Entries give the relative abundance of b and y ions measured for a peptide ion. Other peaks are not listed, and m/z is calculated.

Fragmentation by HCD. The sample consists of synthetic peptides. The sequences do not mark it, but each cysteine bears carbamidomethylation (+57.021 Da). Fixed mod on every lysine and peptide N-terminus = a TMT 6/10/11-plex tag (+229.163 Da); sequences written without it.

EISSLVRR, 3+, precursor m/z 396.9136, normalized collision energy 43
* 175.119 85 y1
* 215.648 2 y3^2
* 315.706 2 y5^2
* 331.220 40 y2
* 359.213 100 b1
* 415.764 4 y7^2
* 430.288 3 y3
* 472.297 27 b2
* 559.329 21 b3
* 630.405 2 y5
* 646.361 11 b4
* 717.437 3 y6
* 759.445 1 b5

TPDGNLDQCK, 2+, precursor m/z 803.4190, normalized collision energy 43
* 331.218 100 b1
* 376.276 47 y1
* 536.306 46 y2
* 543.298 51 b3
* 600.319 8 b4
* 664.365 65 y3
* 714.362 25 b5
* 779.392 28 y4
* 827.446 5 b6
* 892.476 10 y5
* 942.473 25 b7
* 1006.519 5 y6
* 1063.540 23 y7
* 1178.567 6 y8
* 1275.620 20 y9

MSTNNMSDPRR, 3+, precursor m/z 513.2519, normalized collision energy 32
* 175.119 9 y1
* 214.640 100 y3^2
* 361.211 3 b1
* 428.273 10 y3
* 438.211 1 y7^2
* 448.243 3 b2
* 543.300 1 y4
* 549.290 4 b3
* 589.273 2 y10^2
* 630.332 5 y5
* 663.333 12 b4
* 682.318 6 b10^2
* 761.372 2 y6
* 777.376 15 b5
* 908.417 2 b6
* 995.449 1 b7
* 1110.476 61 b8

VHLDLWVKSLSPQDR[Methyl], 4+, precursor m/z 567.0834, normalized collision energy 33
* 189.135 12 y1
* 233.652 10 b2^2
* 265.140 7 y4^2
* 290.194 5 b3^2
* 308.656 3 y5^2
* 329.239 8 b1
* 347.708 100 b4^2
* 404.250 32 b5^2
* 432.220 2 y3
* 466.298 33 b2
* 483.971 19 b8^3
* 486.947 1 y10^3
* 497.290 18 b6^2
* 512.982 9 b9^3
* 529.273 23 y4
* 546.824 8 b7^2
* 579.382 3 b3
* 579.687 2 b11^3
* 587.343 57 y8^2
* 616.305 36 y5
* 636.877 56 y9^2
* 694.409 21 b4
* 725.453 2 b8^2
* 729.389 6 y6
* 729.917 44 y10^2
* 768.969 2 b9^2
* 786.459 19 y11^2
* 807.493 20 b5
* 816.421 12 y7
* 825.511 2 b10^2
* 843.972 16 y12^2
* 869.027 2 b11^2
* 900.514 2 y13^2
* 993.572 2 b6

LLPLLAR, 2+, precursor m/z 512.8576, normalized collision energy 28
* 175.119 100 y1
* 246.156 5 y2
* 343.254 38 b1
* 456.338 40 b2
* 569.377 17 y5
* 666.475 15 b4
* 682.461 12 y6
* 779.559 17 b5
* 850.596 17 b6

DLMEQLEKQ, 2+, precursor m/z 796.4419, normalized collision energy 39
* 147.076 19 y1
* 345.197 100 b1
* 458.281 37 b2
* 504.334 22 y2
* 589.322 22 b3
* 633.377 17 y3
* 718.364 29 b4
* 723.407 11 b8^2
* 746.461 14 y4
* 846.423 29 b5
* 874.520 8 y5
* 959.507 14 b6
* 1003.562 9 y6
* 1088.550 13 b7
* 1134.603 6 y7
* 1247.687 5 y8

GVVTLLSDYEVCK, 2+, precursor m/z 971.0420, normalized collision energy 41
* 287.192 67 b1
* 376.276 38 y1
* 386.260 100 b2
* 485.328 66 b3
* 536.306 44 y2
* 586.376 88 b4
* 635.375 27 y3
* 699.460 44 b5
* 764.417 9 y4
* 812.544 20 b6
* 899.576 5 b7
* 927.481 18 y5
* 1014.603 24 b8
* 1042.508 5 y6
* 1129.540 10 y7
* 1177.667 5 b9
* 1242.624 6 y8
* 1306.709 6 b10
* 1355.708 2 y9
* 1405.778 1 b11
* 1456.755 2 y10
* 1555.824 2 y11

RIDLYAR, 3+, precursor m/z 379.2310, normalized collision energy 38
* 175.119 38 y1
* 193.639 20 b1^2
* 246.156 25 y2
* 250.181 2 b2^2
* 307.695 100 b3^2
* 364.237 11 b4^2
* 386.271 4 b1
* 409.219 32 y3
* 445.768 9 b5^2
* 499.355 1 b2
* 522.303 28 y4
* 614.382 4 b3
* 637.330 9 y5
* 727.466 2 b4
* 750.414 4 y6

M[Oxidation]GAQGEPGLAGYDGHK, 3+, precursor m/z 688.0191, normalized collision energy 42
* 257.171 30 y2^2
* 285.682 21 y3^2
* 343.195 21 y4^2
* 376.276 100 y1
* 377.206 7 b1
* 424.727 5 y5^2
* 434.227 11 b2
* 453.238 9 y6^2
* 488.756 10 y7^2
* 505.264 28 b3
* 513.335 28 y2
* 545.298 2 y8^2
* 570.356 69 y3
* 573.809 2 y9^2
* 622.335 4 y10^2
* 633.323 19 b4
* 685.383 31 y4
* 690.344 18 b5
* 819.387 41 b6
* 848.446 7 y5
* 905.468 20 y6
* 916.440 1 b7
* 973.461 12 b8
* 976.505 14 y7
* 1086.545 1 b9
* 1089.589 2 y8
* 1146.610 3 y9
* 1243.663 2 y10

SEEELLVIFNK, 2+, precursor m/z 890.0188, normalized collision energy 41
* 317.202 20 b1
* 376.276 30 y1
* 446.245 29 b2
* 490.319 29 y2
* 575.287 37 b3
* 637.387 37 y3
* 704.330 100 b4
* 750.471 26 y4
* 817.414 92 b5
* 849.540 13 y5
* 930.498 73 b6
* 962.624 6 y6
* 1029.567 33 b7
* 1075.708 3 y7
* 1142.651 8 b8
* 1204.750 1 y8
* 1289.719 1 b9

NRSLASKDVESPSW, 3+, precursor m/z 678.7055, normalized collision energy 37
* 205.097 36 y1
* 250.661 10 b2^2
* 292.129 51 y2
* 294.177 7 b3^2
* 344.213 3 b1
* 350.719 3 b4^2
* 386.237 2 b5^2
* 389.182 54 y3
* 476.214 14 y4
* 500.314 5 b2
* 587.346 14 b3
* 608.382 7 b7^2
* 665.896 100 b8^2
* 700.430 2 b4
* 715.430 17 b9^2
* 779.951 59 b10^2
* 823.467 32 b11^2
* 845.952 3 y13^2
* 858.500 2 b6
* 871.994 3 b12^2
* 915.510 8 b13^2

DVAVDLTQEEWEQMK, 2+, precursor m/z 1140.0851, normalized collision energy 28
* 345.197 46 b1
* 376.276 38 y1
* 444.266 38 b2
* 507.316 23 y2
* 515.303 54 b3
* 614.371 46 b4
* 635.375 31 y3
* 729.398 100 b5
* 764.417 23 y4
* 842.482 31 b6
* 943.530 23 b7
* 950.497 31 y5
* 1071.588 15 b8
* 1079.539 23 y6
* 1200.631 15 b9
* 1208.582 15 y7
* 1329.674 23 b10
* 1336.641 15 y8
* 1437.688 23 y9
* 1550.772 38 y10
* 1644.795 8 b12
* 1665.799 23 y11
* 1764.868 8 y12
* 1835.905 8 y13